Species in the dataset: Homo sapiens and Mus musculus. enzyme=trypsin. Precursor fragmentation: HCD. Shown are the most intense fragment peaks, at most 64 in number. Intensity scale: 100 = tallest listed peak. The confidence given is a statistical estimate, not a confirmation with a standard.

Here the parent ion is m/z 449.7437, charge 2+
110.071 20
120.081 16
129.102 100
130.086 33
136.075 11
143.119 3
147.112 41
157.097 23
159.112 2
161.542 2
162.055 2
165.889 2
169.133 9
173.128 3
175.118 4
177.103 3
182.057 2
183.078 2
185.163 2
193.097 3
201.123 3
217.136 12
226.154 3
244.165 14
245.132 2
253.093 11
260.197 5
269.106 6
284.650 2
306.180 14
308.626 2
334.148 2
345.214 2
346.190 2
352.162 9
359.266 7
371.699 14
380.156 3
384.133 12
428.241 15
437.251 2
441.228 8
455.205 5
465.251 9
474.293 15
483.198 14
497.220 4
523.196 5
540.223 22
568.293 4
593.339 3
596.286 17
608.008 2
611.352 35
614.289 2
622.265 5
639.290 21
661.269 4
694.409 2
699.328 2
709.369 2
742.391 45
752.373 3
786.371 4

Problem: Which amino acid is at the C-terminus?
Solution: It is lysine (K).

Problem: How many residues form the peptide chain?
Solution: Peptide length = 7 residues.

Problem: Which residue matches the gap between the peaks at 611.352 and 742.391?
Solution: It works out to 131.039, which fits methionine (M) (residue mass 131.040).

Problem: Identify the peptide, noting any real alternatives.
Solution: (carb)-IMHDVIK (85%)

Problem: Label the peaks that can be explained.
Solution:
y1: 147.112
y2: 260.197
y3: 359.266
y4: 474.293
y5: 611.352
y5²⁺: 306.180
y6: 742.391
y6²⁺: 371.699
b1: 157.097
b4: 540.223
b5: 639.290
b6: 752.373
y1-NH3: 130.086
y5-H2O: 593.339
a1: 129.102
parent-NH3²⁺: 441.228
internal HD: 253.093
internal MH: 269.106
internal HDV: 352.162
internal MHD: 384.133
internal MHDV: 483.198
imm(H): 110.071

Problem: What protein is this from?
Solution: Syntaxin-binding protein 1 (STXBP1, P61764, Homo sapiens), residues 14 to 20.

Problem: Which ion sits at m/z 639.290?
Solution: m/z 639.290: b5, the first 5 residues (IMHDV), charge 1+.

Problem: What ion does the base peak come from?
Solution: m/z 129.102 = a1; the first residue (I), charge 1+, minus CO.